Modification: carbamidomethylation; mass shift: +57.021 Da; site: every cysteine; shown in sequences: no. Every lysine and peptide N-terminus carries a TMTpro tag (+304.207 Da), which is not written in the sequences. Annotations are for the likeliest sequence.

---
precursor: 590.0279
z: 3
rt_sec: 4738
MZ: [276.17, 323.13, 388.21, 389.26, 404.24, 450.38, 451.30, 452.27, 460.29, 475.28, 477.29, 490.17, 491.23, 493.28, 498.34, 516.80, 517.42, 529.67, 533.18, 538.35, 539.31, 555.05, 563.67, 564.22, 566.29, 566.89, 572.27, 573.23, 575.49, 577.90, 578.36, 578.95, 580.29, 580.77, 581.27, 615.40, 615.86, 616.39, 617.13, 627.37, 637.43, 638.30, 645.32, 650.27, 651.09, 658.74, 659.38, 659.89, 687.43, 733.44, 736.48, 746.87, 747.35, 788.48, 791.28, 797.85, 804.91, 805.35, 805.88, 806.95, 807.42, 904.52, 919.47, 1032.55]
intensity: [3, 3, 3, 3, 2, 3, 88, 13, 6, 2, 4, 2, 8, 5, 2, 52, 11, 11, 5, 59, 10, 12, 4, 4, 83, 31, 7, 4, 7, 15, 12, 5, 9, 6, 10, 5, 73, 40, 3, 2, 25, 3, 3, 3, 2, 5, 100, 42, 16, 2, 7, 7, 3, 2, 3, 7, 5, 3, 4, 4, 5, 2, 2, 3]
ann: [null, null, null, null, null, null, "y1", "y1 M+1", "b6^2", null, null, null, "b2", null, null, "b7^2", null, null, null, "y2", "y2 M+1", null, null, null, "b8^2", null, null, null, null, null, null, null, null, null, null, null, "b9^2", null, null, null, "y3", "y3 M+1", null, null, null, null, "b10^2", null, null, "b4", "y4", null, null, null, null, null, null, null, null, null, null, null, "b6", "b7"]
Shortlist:
  EGEISVLVVSK | 0.99
Mods: only the fixed ones; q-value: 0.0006; Order taken from the database: E1-G2, E3-I4, S5-V6

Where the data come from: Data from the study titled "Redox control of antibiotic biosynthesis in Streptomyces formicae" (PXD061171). Sample: Streptomyces formicae. Cleavage enzyme: trypsin. MS/MS on Orbitrap Eclipse, fragmentation by CID. Fragments were measured at unit resolution, so match them within 0.5 m/z.